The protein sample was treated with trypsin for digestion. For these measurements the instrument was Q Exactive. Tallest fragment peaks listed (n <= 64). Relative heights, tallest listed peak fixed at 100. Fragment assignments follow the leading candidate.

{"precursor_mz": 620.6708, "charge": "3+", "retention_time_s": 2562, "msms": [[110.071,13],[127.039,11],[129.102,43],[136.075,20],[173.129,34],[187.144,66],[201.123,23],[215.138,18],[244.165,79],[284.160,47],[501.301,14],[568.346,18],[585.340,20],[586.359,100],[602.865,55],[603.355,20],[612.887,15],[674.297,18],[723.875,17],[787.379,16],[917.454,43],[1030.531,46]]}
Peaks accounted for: y2 +PK at 244.165; y4 +KE at 501.301; y8 at 917.454; y9 +L at 1030.531; b2 +LS at 201.123; y1-H2O at 129.102; b3-H2O at 284.160; a2 at 173.129
Plausible peptides:
* LSTLTSNLLDTEAKEPK [fairly confident]
Mods: none
Formula: C80H138N20O30
Theoretical neutral mass: 1858.9888 Da
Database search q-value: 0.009
Order not shown by the fragments: L1-S2, T3-L8, D10-A13, K14-E15, P16-K17